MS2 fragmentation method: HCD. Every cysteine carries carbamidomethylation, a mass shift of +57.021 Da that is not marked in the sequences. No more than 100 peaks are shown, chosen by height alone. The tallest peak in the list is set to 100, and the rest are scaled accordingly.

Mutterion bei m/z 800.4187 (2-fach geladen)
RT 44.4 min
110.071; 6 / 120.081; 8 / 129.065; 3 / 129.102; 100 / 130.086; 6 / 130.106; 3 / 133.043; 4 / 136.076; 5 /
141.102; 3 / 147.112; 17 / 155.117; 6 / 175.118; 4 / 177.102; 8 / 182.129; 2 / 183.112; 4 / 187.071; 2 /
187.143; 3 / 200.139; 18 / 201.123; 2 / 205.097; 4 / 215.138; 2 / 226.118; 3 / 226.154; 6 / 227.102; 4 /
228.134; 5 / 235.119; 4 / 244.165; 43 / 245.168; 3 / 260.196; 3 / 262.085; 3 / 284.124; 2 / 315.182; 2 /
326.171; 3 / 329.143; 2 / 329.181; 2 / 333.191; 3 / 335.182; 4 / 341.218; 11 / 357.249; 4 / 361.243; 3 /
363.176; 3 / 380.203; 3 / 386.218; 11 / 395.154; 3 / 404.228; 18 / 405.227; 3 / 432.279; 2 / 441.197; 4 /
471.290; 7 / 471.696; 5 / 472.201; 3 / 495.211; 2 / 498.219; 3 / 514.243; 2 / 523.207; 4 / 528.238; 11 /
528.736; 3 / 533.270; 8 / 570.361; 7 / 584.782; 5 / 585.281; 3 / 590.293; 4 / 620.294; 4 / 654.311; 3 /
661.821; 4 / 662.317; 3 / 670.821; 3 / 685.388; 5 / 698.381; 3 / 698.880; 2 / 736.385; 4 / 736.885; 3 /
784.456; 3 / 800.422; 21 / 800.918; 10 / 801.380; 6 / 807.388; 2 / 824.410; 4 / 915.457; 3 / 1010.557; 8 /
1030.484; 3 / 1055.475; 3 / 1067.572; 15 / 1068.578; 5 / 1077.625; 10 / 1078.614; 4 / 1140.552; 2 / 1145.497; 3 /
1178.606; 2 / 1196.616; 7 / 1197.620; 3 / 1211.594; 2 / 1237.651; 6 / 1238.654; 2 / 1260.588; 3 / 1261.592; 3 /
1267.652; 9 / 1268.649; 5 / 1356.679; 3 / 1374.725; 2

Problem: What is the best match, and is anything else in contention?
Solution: {"GFKAEGPEVDVNLPK": 0.99}

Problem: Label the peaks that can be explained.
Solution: imm(F) 120.081; y1-H2O+ 129.102; y1-NH3+ 130.086; y1-H2O+ iso1 130.106; y1+ 147.112; a2+ 177.102; b2+ 205.097; y2-H2O+ 226.154; y2+ 244.165; y2+ iso1 245.168; internal EGP 284.124; b3-H2O+ 315.182; internal PEV 326.171; internal DVN 329.143; internal KAE 329.181; b3+ 333.191; y3+ 357.249; b4-H2O+ 386.218; b4+ 404.228; internal PEVD 441.197; y4+ 471.290; b5+ 533.270; y5+ 570.361; b6+ 590.293; internal PEVDVN 654.311; y6+ 685.388; y13++ 698.381; y13++ iso1 698.880; y7+ 784.456; parent++ 800.422; parent++ iso1 800.918; b9+ 915.457; y9+ 1010.557; b10+ 1030.484; y10+ 1067.572; y10+ iso1 1068.578; y11-H2O+ 1178.606; y11+ 1196.616; y11+ iso1 1197.620; y12+ 1267.652; y12+ iso1 1268.649; b13+ 1356.679

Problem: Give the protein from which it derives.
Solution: Neuroblast differentiation-associated protein AHNAK (AHNAK, Q09666), residues 761 to 775.

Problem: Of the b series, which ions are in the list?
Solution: b2, b3, b4, b5, b6, b9, b10 and b13.

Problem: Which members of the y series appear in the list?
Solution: y1, y2, y3, y4, y5, y6, y7, y9, y10, y11, y12 and y13.